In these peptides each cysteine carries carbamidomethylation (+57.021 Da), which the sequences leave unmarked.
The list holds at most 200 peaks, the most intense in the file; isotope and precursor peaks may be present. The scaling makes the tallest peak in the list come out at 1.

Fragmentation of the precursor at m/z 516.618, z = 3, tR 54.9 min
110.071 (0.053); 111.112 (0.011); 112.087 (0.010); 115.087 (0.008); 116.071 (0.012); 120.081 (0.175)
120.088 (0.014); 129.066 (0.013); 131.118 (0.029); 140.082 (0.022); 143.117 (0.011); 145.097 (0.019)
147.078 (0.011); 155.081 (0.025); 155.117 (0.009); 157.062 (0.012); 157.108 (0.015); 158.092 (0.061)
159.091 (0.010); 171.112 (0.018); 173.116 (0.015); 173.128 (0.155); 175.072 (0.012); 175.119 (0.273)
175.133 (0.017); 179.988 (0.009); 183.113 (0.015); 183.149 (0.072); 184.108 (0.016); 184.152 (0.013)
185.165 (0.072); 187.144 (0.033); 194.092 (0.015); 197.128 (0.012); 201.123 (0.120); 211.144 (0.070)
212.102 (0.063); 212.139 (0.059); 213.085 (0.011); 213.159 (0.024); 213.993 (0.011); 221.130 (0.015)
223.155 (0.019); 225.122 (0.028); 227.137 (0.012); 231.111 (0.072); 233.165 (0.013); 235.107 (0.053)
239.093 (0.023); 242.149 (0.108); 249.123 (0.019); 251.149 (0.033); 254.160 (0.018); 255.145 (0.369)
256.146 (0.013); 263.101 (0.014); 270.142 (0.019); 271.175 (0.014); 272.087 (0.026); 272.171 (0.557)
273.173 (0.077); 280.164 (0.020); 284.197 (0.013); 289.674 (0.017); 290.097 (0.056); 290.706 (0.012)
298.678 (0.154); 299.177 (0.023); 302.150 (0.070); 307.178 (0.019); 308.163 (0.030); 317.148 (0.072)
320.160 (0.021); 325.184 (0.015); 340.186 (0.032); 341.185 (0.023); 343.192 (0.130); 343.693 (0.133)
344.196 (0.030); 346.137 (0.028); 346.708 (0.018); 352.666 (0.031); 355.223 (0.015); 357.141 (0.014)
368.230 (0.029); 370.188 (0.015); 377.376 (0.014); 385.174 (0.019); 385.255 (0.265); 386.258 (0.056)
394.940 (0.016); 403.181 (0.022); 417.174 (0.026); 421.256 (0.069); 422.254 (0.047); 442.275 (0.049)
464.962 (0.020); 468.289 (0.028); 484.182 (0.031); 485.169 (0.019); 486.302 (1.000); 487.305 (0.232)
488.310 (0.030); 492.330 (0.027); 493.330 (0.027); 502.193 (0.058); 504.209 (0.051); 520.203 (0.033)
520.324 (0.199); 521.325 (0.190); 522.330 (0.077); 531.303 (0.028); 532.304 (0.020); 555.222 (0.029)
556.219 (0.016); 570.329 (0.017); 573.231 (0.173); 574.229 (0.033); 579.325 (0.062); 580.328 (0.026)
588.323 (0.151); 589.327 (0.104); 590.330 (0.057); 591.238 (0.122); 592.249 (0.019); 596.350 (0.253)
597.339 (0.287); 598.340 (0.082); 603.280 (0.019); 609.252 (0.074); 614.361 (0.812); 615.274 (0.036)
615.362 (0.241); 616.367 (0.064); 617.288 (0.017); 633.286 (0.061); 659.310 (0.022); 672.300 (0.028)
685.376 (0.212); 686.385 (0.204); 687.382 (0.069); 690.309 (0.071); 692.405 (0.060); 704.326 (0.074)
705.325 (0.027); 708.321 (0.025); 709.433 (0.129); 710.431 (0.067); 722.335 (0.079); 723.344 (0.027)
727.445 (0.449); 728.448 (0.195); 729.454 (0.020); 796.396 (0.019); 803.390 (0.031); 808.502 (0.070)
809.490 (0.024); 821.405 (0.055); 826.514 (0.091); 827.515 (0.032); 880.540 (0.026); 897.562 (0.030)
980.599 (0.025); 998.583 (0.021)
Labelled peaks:
mz,ion
175.119,y1 +R
272.171,y2 +P
385.255,y3 +L
486.302,y4 +T
614.361,y5 +Q
727.445,y6 +L
826.514,y7 +V
201.123,b2 +IS
403.181,b4 +SD
722.335,b7 +FTA
821.405,b8 +V
157.108,y1-H2O
158.092,y1-NH3
254.160,y2-H2O
255.145,y2-NH3
368.230,y3-NH3
468.289,y4-H2O
596.350,y5-H2O
597.339,y5-NH3
298.678,y5-H2O 2+
709.433,y6-H2O
355.223,y6-H2O 2+
808.502,y7-H2O
809.490,y7-NH3
183.113,b2-H2O
270.142,b3-H2O
385.174,b4-H2O
633.286,b6-H2O
704.326,b7-H2O
803.390,b8-H2O
173.128,a2
143.117,int AV-CO
157.062,int SS-H2O
171.112,int AV
175.072,int SS
183.149,int LP-CO
185.165,int VL-CO
211.144,int LP
213.159,int VL
221.130,int FT-CO
231.111,int FT-H2O
235.107,int DF-CO
242.149,int LQ
249.123,int FT
263.101,int DF
272.087,int SSD-H2O
284.197,int AVL
290.097,int SSD
302.150,int FTA-H2O
320.160,int FTA
112.087,imm R-NH3
120.081,imm F
184.152,int LP-CO isotope
256.146,y2-NH3 isotope
273.173,y2 isotope
299.177,y5-H2O 2+ isotope
386.258,y3 isotope
487.305,y4 isotope
488.310,y4 2nd isotope
598.340,y5-NH3 isotope
615.362,y5 isotope
616.367,y5 2nd isotope
705.325,b7-H2O isotope
710.431,y6-H2O isotope
723.344,b7 isotope
728.448,y6 isotope
729.454,y6 2nd isotope
827.515,y7 isotope
Interpretation: ISSDFTAVLQTLPR
Chance of being right: 0.99
Lower-ranked matches: nothing close
Modifications: none; Theoretical neutral mass: 1546.8355 Da; Bonds covered: 9 of 13; Protein match: Trans-1,2-dihydrobenzene-1,2-diol dehydrogenase (DHDH, Q9UQ10); Position in protein: 13-26; Observed mass: 1546.832 Da; Order taken from the database: I1-S2, S3-D4, F5-A7

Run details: The sample comes from Homo sapiens. Fragmented by HCD.